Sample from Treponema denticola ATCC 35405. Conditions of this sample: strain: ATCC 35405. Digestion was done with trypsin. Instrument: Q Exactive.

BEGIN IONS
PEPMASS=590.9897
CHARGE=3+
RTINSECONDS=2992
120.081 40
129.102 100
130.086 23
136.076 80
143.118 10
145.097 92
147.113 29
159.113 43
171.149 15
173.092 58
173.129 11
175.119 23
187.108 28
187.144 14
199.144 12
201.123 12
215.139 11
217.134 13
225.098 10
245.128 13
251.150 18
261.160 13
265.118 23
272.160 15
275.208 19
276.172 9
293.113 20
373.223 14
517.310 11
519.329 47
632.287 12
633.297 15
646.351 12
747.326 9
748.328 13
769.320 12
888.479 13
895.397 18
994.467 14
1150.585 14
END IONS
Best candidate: TAVVLHSWKDDPFKK (0.90)
Modified residues: none; Formula: C83H127N21O22; Cleavages seen: 6 of 14; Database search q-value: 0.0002; From protein: Peptidase S9 prolyl oligopeptidase catalytic domain-containing protein (TDE_0100, Q73RI8); Residues: 123-137
Peak assignments:
120.081,imm(F)
129.102,y1-H2O
130.086,y1-NH3
145.097,a2
147.113,y1
173.092,b2
272.160,b3
275.208,y2
373.223,int(PFK)
519.329,y4
1150.585,y9